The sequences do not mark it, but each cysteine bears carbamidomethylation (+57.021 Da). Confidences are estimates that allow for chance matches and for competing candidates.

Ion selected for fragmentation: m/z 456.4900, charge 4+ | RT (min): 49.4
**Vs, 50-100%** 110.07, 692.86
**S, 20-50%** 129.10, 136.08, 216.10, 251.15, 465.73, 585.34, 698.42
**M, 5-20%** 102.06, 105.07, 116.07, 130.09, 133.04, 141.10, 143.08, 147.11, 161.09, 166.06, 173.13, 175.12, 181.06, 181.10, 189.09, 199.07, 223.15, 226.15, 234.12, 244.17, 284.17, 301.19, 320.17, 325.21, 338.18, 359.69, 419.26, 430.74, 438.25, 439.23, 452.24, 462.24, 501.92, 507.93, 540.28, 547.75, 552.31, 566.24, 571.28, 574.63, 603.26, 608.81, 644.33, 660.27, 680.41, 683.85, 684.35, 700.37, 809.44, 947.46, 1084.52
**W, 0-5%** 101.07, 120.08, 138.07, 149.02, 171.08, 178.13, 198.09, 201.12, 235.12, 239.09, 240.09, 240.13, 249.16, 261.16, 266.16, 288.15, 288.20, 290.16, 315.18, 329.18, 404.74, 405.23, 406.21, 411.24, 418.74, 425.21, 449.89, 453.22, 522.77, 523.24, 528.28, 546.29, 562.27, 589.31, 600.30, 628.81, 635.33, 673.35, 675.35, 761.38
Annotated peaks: 147.11: y1 +K | 244.17: y2 +P | 301.19: y3 +G | 438.25: y4 +H | 418.74: y7++ +RLQ(deam) | 540.28: y9++ +QD | 608.81: y10++ +H | 406.21: y10+++ | 644.33: y11++ +A | 692.86: y12++ +P | 462.24: y12+++ | 761.38: y13++ +H | 507.93: y13+++ | 574.63: y15+++ +SL | 189.09: b2 +TS | 439.23: b4 +LH | 129.10: y1-H2O | 130.09: y1-NH3 | 226.15: y2-H2O | 600.30: y10-NH3++ | 635.33: y11-H2O++ | 683.85: y12-H2O++ | 171.08: b2-H2O | 589.31: b6-H2O | 684.35: b12-H2O++ | 161.09: a2 | 411.24: a4 | 452.24: parent-NH3++++ | 320.17: int SLH-H2O | 338.18: int SLH | 101.07: imm. Q | 110.07: imm. H
Candidate sequences:
  TSLHPAHQDRLQ(deam)HGPK	fairly high
  TSLHPAHQ(deam)DRLQHGPK	very low
Localization is not certain.
Chemical formula: C78H123N27O24
Error: +4.1 ppm
Explained intensity: 47%
Neutral mass: 1821.931 Da

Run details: The sample originates from Homo sapiens. Fragmentation mode: HCD.